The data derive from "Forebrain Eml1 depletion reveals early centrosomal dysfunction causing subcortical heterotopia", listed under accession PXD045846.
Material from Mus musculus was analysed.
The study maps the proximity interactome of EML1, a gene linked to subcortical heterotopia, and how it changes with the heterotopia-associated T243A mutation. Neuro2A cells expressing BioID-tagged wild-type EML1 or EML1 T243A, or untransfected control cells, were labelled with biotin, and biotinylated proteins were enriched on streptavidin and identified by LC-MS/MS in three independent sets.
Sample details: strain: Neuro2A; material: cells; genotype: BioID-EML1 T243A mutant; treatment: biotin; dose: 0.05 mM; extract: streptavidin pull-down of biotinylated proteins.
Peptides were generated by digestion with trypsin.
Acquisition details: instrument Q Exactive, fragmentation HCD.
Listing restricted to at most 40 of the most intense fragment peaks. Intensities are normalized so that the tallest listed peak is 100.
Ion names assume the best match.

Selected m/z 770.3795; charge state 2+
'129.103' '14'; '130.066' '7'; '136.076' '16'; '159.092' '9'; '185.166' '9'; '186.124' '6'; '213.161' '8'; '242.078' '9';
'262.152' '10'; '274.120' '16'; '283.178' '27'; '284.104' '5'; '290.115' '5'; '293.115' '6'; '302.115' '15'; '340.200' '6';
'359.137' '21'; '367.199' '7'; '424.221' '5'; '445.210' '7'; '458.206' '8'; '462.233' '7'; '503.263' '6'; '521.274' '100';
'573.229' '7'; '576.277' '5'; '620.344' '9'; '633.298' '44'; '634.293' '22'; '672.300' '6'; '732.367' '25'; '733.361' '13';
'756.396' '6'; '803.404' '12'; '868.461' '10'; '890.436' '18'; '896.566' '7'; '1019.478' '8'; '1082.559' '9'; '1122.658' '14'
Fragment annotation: 367.199: y3, 424.221: y4, 521.274: y5, 620.344: y6, 868.461: y8, 1082.559: y10, 302.115: b2, 359.137: b3, 458.206: b4, 573.229: b5, 672.300: b6, 284.104: b2-H2O, 274.120: a2, 186.124: int GK, 283.178: int PGK, 340.200: int PGKG, 136.076: immonium Y, 159.092: immonium W
Rank 1: DWGVDVFTVPGKGY
Assignment confidence: 99%
Other candidates: none found
Molecular formula: C73H102N16O21
Precursor mass error: +2.5 ppm
Intensity explained: 52%
Cleavages seen: 9 of 13
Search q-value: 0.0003
Species: Escherichia coli
Termini: one end was not made by the enzyme
Residues the ladder does not order: D1-W2, F7-T8, K12-Y14